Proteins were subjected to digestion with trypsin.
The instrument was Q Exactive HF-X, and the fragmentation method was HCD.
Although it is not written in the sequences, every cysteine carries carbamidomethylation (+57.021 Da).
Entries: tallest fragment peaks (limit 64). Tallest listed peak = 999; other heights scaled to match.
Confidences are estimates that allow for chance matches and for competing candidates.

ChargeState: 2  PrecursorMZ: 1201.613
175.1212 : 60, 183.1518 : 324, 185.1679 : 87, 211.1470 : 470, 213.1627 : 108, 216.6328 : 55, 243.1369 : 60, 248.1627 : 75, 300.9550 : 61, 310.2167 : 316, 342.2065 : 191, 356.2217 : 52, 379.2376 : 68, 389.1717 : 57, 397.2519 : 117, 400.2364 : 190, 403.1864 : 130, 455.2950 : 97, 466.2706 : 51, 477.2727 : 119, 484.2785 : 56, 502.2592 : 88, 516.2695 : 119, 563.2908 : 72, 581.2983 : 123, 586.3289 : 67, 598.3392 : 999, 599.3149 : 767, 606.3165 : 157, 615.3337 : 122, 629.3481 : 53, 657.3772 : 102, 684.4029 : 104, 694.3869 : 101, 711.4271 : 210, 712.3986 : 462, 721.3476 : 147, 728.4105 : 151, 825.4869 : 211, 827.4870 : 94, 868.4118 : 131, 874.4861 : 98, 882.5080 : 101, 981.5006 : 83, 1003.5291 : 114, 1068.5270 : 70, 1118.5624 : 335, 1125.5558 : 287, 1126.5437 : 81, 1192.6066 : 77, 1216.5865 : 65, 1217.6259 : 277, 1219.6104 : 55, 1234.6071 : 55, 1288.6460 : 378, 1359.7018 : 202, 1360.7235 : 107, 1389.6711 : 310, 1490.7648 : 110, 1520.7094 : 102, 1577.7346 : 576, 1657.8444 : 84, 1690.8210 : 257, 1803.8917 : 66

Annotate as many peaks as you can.
248.1627 = y2 +TK, 477.2727 = y4 +TQ, 606.3165 = y5 +E, 721.3476 = y6 +D, 868.4118 = y7 +F, 981.5006 = y8 +L, 1068.5270 = y9 +S, 1125.5558 = y10 +G, 1389.6711 = y12 +TY, 1520.7094 = y13 +M, 1577.7346 = y14 +G, 1690.8210 = y15 +I, 1803.8917 = y16 +I, 211.1470 = b2 +PI, 310.2167 = b3 +V, 397.2519 = b4 +S, 484.2785 = b5 +S, 599.3149 = b6 +D, 712.3986 = b7 +I, 825.4869 = b8 +I, 882.5080 = b9 +G, 379.2376 = b4-H2O, 466.2706 = b5-H2O, 581.2983 = b6-H2O, 694.3869 = b7-H2O, 183.1518 = a2, 684.4029 = a7, 1192.6066 = prec-H2O²⁺, 185.1679 = internal IV-CO, 213.1627 = internal IV, 342.2065 = internal DII, 389.1717 = internal VSSD, 403.1864 = internal SSDI

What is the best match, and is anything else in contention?
1. PIVSSDIIGMTYGSLFDETQTK - 0.99

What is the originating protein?
Glyceraldehyde-3-phosphate dehydrogenase (gap, A0AAW9JVP1, Carnobacterium maltaromaticum), residues 276 to 297.

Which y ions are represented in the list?
y2, y4, y5, y6, y7, y8, y9, y10, y12, y13, y14, y15 and y16.